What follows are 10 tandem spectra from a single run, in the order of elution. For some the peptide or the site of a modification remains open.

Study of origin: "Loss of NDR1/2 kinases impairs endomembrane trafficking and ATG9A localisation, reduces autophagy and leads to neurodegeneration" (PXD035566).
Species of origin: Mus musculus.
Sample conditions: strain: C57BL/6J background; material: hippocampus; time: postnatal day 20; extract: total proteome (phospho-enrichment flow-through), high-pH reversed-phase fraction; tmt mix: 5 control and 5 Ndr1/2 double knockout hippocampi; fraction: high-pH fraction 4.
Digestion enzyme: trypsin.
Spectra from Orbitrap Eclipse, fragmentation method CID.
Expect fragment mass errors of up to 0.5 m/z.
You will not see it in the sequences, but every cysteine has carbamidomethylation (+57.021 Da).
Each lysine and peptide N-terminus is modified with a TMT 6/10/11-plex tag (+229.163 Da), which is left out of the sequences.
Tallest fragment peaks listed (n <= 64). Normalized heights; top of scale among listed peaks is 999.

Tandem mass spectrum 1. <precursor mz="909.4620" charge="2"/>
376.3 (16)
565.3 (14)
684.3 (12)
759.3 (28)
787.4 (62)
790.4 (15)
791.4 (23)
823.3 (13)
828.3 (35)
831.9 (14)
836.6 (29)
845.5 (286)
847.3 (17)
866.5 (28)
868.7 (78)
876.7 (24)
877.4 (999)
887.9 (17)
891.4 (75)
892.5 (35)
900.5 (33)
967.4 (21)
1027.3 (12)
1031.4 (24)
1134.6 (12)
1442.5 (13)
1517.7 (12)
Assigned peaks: y1 376.3 | y5 787.4 | b3 684.3 | b6 1031.4
Sequences that fit:
1. QM(diox)YM(ox)SLPQGEK, 0.40

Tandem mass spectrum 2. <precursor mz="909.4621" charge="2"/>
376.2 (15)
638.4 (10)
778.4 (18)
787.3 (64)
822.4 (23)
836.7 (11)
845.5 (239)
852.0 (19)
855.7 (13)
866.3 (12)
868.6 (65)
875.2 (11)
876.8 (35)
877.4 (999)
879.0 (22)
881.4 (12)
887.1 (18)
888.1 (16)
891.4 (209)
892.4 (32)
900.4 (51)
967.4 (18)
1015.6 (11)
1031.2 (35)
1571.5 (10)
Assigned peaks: y1 376.2 | y5 787.3 | b6 1031.2
Sequences that fit:
1. QM(ox)YM(diox)SLPQGEK, 0.40

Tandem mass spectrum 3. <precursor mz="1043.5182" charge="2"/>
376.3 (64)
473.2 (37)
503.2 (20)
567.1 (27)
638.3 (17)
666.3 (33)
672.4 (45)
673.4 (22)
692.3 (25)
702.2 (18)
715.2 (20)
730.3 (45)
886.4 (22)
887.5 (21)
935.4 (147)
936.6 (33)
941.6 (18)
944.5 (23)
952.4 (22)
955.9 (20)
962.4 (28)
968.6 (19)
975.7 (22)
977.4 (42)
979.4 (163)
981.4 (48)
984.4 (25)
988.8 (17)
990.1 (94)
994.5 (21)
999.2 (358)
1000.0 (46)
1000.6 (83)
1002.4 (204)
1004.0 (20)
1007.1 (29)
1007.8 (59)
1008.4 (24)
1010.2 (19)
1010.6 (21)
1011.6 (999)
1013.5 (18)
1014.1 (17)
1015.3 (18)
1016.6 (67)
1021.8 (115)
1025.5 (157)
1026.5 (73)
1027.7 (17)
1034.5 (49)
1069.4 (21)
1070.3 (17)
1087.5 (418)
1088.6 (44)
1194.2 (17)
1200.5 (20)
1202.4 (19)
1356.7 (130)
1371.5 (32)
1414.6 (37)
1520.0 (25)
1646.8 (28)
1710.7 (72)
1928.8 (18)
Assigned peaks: y1 376.3 | y4 692.3 | y8 1087.5 | y11 1356.7 | b2 567.1 | b3 730.3 | b6 999.2 | b13 1710.7 | y2-H2O 473.2 | y8-H2O 1069.4 | b6-H2O 981.4 | parent-H2O²⁺ 1034.5 | y8-H2O M+1 1070.3 | y8 M+1 1088.6
Sequences that fit:
1. W(kyn)M(ox)YPGDGPLQSNDK, 0.40

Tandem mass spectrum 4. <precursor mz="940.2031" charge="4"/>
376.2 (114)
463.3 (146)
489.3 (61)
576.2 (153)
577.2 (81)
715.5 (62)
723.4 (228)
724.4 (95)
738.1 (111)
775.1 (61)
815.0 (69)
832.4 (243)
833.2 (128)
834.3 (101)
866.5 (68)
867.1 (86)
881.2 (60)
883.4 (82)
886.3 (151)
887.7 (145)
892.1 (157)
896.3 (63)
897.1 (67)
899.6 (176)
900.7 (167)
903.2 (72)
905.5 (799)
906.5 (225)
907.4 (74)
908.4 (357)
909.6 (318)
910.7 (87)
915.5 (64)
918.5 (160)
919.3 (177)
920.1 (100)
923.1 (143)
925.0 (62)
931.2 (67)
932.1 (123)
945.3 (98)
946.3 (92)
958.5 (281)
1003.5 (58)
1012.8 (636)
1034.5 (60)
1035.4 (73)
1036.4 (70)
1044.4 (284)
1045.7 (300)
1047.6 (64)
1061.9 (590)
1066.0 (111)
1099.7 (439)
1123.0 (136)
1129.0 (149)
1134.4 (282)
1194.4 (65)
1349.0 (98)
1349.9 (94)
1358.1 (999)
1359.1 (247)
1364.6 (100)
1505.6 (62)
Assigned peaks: y1 376.2 | y2 463.3 | y3 576.2 | y4 723.4 | y5 886.3 | y10²⁺ 815.0 | y20²⁺ 1358.1 | y20³⁺ 905.5 | b4 775.1 | b5 832.4 | b6 945.3 | b7 1044.4 | b18²⁺ 1134.4 | b20³⁺ 866.5 | b23³⁺ 1012.8 | b24³⁺ 1061.9 | y4 M+1 724.4 | b5 M+1 833.2
Sequences that fit:
1. CQQEGLVPEGSADEERDHW(ox)QQFYFLSK, 0.25
2. CQQEGLVP(ox)EGSADEERDHWQQFYFLSK, 0.05
The peaks do not settle the modification site.

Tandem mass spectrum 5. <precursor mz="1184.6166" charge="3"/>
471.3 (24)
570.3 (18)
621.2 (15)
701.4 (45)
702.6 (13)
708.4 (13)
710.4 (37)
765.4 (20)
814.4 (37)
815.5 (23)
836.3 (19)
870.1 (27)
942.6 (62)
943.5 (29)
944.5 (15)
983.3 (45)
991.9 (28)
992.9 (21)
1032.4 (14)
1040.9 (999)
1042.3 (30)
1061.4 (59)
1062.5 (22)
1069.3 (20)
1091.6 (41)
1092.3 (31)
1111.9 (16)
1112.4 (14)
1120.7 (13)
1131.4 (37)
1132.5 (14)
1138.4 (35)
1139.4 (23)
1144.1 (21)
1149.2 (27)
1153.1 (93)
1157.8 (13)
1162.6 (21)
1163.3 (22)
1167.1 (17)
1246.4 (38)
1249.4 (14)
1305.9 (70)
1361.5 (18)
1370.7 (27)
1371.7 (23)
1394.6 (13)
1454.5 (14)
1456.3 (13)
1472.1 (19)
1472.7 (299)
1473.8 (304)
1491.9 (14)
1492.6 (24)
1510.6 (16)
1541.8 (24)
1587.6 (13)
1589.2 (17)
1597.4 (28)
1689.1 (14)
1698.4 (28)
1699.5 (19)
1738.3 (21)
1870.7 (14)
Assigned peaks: y6 765.4 | y9 1061.4 | y13 1472.7 | y19²⁺ 1091.6 | y20²⁺ 1149.2 | y23²⁺ 1305.9 | b2 471.3 | b3 570.3 | b4 701.4 | b5 814.4 | b6 942.6 | b10 1370.7 | b13²⁺ 870.1 | b15²⁺ 983.3 | b16²⁺ 1040.9 | b20²⁺ 1246.4 | b4 M+1 702.6 | b5 M+1 815.5 | b6 M+1 943.5 | y9 M+1 1062.5 | b10 M+1 1371.7 | y13 M+1 1473.8
Sequences that fit:
1. LQVMIQPSEDIVRPEN(deam)GPEQPQAGSSASK, 0.95
Formula: C146[13C]8H253N39[15N]2O52S
Mass error: -1.8 ppm
Share of listed intensity explained: 71%
Bonds covered: 12 of 28
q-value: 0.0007
Protein's organism: Mus musculus

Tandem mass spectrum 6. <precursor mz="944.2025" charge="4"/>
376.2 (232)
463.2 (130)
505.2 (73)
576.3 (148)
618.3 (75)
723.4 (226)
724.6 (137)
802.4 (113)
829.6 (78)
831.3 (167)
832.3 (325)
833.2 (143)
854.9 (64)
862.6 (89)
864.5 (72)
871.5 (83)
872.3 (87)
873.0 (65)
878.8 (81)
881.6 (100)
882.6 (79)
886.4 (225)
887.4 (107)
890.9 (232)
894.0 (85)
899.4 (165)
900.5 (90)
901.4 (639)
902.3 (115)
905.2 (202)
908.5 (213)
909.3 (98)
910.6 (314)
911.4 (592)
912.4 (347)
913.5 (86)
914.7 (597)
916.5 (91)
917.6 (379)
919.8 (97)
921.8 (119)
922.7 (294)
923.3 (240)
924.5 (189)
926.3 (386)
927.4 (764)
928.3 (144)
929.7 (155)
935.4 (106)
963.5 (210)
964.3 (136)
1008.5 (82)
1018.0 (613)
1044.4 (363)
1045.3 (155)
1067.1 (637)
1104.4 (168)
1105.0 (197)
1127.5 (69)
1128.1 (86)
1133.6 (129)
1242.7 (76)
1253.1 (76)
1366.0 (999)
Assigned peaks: y1 376.2 | y2 463.2 | y3 576.3 | y4 723.4 | y5 886.4 | y20²⁺ 1366.0 | y20³⁺ 910.6 | b5 832.3 | b7 1044.4 | b16²⁺ 1008.5 | b21³⁺ 914.7 | b22³⁺ 963.5 | b23³⁺ 1018.0 | b24³⁺ 1067.1 | b6-H2O 927.4 | a3 618.3 | y4 M+1 724.6 | b5 M+1 833.2 | y5 M+1 887.4 | b6-H2O M+1 928.3 | b7 M+1 1045.3
Sequences that fit:
1. CQQEGLVPEGSADEERDHW(diox)QQFYFLSK, 0.75

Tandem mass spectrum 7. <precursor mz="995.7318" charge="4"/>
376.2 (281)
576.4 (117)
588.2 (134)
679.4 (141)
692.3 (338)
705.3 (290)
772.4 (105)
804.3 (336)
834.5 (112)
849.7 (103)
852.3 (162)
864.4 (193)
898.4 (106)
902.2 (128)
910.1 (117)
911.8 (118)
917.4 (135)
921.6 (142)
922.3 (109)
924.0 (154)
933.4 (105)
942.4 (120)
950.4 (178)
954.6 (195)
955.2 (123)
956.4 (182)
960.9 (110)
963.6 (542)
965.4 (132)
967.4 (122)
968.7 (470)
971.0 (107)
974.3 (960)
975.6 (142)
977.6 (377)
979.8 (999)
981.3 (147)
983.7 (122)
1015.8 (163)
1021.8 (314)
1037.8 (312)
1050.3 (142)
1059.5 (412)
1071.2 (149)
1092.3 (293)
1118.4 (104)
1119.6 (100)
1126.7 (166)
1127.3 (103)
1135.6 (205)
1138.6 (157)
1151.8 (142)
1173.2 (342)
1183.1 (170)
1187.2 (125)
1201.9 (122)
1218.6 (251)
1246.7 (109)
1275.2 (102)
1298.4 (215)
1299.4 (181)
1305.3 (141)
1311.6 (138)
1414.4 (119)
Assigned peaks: y1 376.2 | y3 576.4 | y4 705.3 | y5 804.3 | y6 917.4 | y8 1118.4 | y9 1246.7 | y11²⁺ 772.4 | y13²⁺ 864.4 | y16²⁺ 1021.8 | y20²⁺ 1311.6 | b6 898.4 | b14²⁺ 968.7 | b17²⁺ 1126.7 | b18²⁺ 1183.1 | b19²⁺ 1218.6 | b25³⁺ 1059.5 | b26³⁺ 1092.3 | b28³⁺ 1173.2
Sequences that fit:
1. VAAWLQDSEEM(ox)DRCAEDLAHCQSNLVELSK via the M+1 peak, 0.90
2. VAAW(ox)LQDSEEMDRCAEDLAHCQSNLVELSK via the M+1 peak, 0.10
The peaks do not settle the modification site.
Formula: C161[13C]8H270N44[15N]2O58S3
Share of listed intensity explained: 33%
Bonds covered: 14 of 29
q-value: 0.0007
Protein's organism: Mus musculus

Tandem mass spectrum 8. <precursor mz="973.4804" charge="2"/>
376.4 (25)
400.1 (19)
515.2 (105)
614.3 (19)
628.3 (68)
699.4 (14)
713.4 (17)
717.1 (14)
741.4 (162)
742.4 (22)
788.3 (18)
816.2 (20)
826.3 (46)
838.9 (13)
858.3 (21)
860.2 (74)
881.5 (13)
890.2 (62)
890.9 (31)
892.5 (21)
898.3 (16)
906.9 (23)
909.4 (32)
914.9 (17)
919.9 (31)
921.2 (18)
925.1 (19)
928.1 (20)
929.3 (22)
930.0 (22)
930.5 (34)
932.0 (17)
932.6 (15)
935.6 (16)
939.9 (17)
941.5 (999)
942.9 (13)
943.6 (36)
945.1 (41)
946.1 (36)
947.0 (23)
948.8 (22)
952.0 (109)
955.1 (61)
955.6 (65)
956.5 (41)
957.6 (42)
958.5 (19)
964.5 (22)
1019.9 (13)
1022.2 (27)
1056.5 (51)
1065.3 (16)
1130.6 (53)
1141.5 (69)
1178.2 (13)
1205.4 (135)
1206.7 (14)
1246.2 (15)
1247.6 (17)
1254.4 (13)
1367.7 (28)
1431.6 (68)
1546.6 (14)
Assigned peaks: y6 890.2 | y8 1205.4 | y10 1431.6 | b3 515.2 | b4 628.3 | b5 741.4 | b7 1056.5 | parent-H2O²⁺ 964.5 | b5 M+1 742.4
Sequences that fit:
1. AVDLIPW(diox)M(ox)EYEFR, 0.90
Formula: C87[13C]4H133N18[15N]O26S
Mass error: -1.6 ppm
Share of listed intensity explained: 22%
Bonds covered: 4 of 12
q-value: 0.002
Protein's organism: Mus musculus

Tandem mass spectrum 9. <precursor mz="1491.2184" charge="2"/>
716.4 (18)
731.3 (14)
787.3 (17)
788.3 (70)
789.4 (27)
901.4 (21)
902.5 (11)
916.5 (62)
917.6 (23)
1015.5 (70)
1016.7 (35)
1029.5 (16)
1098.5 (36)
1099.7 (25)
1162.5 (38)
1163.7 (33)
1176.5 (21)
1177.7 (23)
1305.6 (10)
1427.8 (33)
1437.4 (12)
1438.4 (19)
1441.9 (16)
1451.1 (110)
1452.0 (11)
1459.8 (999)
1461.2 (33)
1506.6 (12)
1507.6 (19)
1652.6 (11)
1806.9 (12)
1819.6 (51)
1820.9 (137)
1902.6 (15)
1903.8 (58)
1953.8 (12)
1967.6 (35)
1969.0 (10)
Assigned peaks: y6 731.3 | y7 788.3 | y8 901.4 | y9 1029.5 | y10 1176.5 | y11 1305.6 | b5 716.4 | b6 787.3 | b7 916.5 | b8 1015.5 | b9 1162.5 | y7 M+1 789.4 | y8 M+1 902.5 | b7 M+1 917.6
Sequences that fit:
1. ITGTNAEVM(ox)PAQW(diox)EFQIGPCEGIR, 0.40

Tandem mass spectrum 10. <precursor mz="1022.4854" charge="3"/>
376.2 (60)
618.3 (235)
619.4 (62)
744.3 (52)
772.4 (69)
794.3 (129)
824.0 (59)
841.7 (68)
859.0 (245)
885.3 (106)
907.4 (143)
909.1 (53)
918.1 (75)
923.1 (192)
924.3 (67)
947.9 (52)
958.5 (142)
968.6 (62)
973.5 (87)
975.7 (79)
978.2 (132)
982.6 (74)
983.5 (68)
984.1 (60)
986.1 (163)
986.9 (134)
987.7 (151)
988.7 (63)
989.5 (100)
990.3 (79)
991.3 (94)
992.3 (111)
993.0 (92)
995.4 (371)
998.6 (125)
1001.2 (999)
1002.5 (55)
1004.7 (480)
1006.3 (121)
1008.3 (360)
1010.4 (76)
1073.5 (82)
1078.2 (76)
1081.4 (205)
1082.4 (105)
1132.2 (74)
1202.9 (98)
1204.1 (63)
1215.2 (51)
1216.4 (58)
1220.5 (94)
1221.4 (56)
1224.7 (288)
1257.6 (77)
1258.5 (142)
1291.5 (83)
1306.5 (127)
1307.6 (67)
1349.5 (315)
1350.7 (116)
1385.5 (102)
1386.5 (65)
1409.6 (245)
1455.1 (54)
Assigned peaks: y6 794.3 | y7 923.1 | y11 1306.5 | y15²⁺ 859.0 | y22²⁺ 1224.7 | b3 618.3 | b5 772.4 | b6 885.3 | b8 1073.5 | b9 1220.5 | b10 1349.5 | b13²⁺ 824.0 | b15²⁺ 909.1 | a5 744.3 | b3 M+1 619.4 | y7 M+1 924.3 | b9 M+1 1221.4 | y11 M+1 1307.6 | b10 M+1 1350.7
Sequences that fit:
1. ICDPGLTSFEPEALGNLVEGM(diox)DFHR, 0.35